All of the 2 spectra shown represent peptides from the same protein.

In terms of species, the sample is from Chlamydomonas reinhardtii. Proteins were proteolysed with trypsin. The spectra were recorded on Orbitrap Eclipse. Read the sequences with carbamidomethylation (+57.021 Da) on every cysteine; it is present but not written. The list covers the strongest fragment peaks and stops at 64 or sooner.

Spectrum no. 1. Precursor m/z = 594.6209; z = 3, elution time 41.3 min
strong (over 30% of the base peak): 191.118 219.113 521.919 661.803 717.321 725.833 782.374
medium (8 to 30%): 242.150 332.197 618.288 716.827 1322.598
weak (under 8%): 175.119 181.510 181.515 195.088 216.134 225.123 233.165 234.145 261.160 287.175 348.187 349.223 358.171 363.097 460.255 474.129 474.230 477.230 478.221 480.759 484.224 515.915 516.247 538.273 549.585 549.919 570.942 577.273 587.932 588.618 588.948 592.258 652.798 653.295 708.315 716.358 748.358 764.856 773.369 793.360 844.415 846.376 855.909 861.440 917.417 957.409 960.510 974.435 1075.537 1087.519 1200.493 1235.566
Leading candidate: AFIQSCDVLRDENSK, 99%
Matched peaks: y2+ at 234.145, y3+ at 348.187, y4+ at 477.230, y5+ at 592.258, y6+ at 748.358, y7+ at 861.440, y8+ at 960.510, y8++ at 480.759, y9+ at 1075.537, y9++ at 538.273, y10+ at 1235.566, y10++ at 618.288, y11+ at 1322.598, y11++ at 661.803, y12++ at 725.833, y12+++ at 484.224, y13++ at 782.374, y13+++ at 521.919, y14++ at 855.909, y14+++ at 570.942, b2+ at 219.113, b3+ at 332.197, b4+ at 460.255, y2-H2O+ at 216.134, y7-NH3+ at 844.415, y11-H2O++ at 652.798, y11-NH3++ at 653.295, y12-H2O++ at 716.827, y12-NH3++ at 717.321, y13-H2O++ at 773.369, a2+ at 191.118, prec-H2O+++ at 588.618, prec-NH3+++ at 588.948, int. FI-CO at 233.165, int. IQ at 242.150, int. FI at 261.160, int. SCD at 363.097

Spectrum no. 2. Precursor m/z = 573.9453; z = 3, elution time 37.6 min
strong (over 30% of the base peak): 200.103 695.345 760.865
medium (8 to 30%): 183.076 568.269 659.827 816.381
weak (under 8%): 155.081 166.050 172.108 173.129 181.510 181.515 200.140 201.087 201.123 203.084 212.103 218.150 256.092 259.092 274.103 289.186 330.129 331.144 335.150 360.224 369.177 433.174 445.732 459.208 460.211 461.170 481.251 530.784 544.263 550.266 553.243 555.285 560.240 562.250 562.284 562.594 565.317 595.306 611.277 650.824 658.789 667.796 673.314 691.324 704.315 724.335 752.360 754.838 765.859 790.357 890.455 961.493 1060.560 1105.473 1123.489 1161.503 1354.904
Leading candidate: AQMAEEVAKAESDAAAK, 99%
Matched peaks: y2+ at 218.150, y3+ at 289.186, y4+ at 360.224, y6+ at 562.284, y7+ at 691.324, y9+ at 890.455, y9++ at 445.732, y10+ at 961.493, y10++ at 481.251, y11+ at 1060.560, y11++ at 530.784, y12++ at 595.306, y13++ at 659.827, y14++ at 695.345, y15++ at 760.865, y16+++ at 550.266, b2+ at 200.103, b3+ at 331.144, y2-H2O+ at 200.140, y2-NH3+ at 201.123, y7-H2O+ at 673.314, y13-H2O++ at 650.824, y15-NH3++ at 752.360, y16-NH3++ at 816.381, b2-NH3+ at 183.076, a2+ at 172.108, prec-NH3+++ at 568.269, int. AE at 201.087, int. MA at 203.084, int. SDA-H2O at 256.092, int. EE at 259.092, int. SDA at 274.103, int. AEE at 330.129, int. MAEE at 461.170

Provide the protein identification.
Cilia- and flagella-associated protein 53 (CFAP53, A8IRJ7).

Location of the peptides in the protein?
AFIQSCDVLRDENSK (131-145), AQMAEEVAKAESDAAAK (395-411).

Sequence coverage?
32 of its 482 residues (7%).